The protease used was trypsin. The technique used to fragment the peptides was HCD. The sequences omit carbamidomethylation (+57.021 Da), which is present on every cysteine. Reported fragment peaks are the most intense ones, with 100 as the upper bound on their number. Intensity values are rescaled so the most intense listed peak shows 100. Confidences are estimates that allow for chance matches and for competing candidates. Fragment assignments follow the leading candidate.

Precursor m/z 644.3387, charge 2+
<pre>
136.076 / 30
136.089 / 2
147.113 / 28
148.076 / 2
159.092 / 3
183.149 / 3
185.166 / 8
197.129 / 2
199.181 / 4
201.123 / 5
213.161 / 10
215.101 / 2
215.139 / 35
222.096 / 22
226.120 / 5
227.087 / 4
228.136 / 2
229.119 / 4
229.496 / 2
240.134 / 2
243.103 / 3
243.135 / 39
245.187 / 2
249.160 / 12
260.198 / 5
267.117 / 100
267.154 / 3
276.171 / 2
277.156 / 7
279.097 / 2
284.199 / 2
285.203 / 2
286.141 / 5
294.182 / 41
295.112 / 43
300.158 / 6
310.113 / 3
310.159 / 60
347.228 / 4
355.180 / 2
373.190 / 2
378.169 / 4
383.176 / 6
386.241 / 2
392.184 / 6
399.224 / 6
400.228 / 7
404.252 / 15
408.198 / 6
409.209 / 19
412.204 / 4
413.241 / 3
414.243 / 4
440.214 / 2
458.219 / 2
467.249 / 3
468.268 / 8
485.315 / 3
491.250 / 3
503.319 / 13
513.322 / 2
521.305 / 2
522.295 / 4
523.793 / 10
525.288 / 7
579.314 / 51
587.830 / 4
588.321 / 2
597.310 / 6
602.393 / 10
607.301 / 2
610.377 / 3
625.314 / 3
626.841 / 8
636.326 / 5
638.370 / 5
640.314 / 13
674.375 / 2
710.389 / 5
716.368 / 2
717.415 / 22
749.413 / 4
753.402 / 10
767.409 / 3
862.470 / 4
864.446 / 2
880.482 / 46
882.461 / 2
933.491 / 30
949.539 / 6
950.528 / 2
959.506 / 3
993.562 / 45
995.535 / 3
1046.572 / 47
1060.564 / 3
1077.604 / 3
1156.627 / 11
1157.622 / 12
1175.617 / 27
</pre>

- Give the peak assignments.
  immonium Y: 136.076
y1: 147.113
y2: 260.198
a2: 267.117
b2: 295.112
y3: 347.228
int(YDV): 378.169
y4-H2O: 386.241
int(LYD): 392.184
y4: 404.252
b3: 408.198
y5-H2O: 485.315
int(LYDV): 491.250
y5: 503.319
y6: 602.393
y7: 717.415
y8-H2O: 862.470
y8: 880.482
y9: 993.562
y10: 1156.627
y10 iso1: 1157.622

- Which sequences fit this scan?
  MYLYDVVGSLK
Posterior probability: 99%

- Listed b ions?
  b2 and b3.